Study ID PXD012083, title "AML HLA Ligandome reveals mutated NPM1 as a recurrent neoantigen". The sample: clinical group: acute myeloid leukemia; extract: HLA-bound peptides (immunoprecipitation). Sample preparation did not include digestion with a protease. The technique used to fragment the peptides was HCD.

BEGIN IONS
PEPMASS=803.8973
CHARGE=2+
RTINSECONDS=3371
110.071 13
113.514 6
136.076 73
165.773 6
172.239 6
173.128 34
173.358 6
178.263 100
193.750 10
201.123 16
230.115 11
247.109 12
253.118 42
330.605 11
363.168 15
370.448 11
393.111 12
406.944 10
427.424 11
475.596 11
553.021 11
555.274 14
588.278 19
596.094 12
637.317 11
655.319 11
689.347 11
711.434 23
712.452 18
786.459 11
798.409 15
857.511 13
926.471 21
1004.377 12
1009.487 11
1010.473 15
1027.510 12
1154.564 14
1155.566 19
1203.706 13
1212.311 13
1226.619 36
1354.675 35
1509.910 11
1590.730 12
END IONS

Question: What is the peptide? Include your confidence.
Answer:
#1 SIYSHPIQTQAQYA	0.99

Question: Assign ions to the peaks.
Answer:
ion	m/z
H immonium	110.071
Y immonium	136.076
a2	173.128
b2	201.123
internal QT	230.115
y2	253.118
y3-H2O	363.168
b5	588.278
b7	798.409
b8	926.471
b9	1027.510
b10	1155.566
b11	1226.619
b12	1354.675